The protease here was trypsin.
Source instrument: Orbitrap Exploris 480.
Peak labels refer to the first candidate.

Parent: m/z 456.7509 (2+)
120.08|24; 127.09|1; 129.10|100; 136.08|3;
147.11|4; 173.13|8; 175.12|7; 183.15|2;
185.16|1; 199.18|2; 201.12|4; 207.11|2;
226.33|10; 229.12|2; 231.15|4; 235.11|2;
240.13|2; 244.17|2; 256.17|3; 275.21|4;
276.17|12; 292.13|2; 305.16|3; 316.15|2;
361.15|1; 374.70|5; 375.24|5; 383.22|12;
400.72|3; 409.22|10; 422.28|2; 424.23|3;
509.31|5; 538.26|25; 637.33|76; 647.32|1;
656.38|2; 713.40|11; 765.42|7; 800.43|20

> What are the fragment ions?
* 637.33 = y5+
* 538.26 = y4+
* 120.08 = immonium F
* 276.17 = b2+
* 383.22 = y6++
* 409.22 = y3+
* 765.42 = y6+
* 175.12 = y1+
* 375.24 = b3+
* 374.70 = y6-NH3++
* 201.12 = VE-CO internal
* 305.16 = y2-NH3+
* 207.11 = SF-CO internal
* 235.11 = SF internal
* 229.12 = VE internal
* 316.15 = VES internal

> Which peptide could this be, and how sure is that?
FKVESFR
Confidence in the match: 99%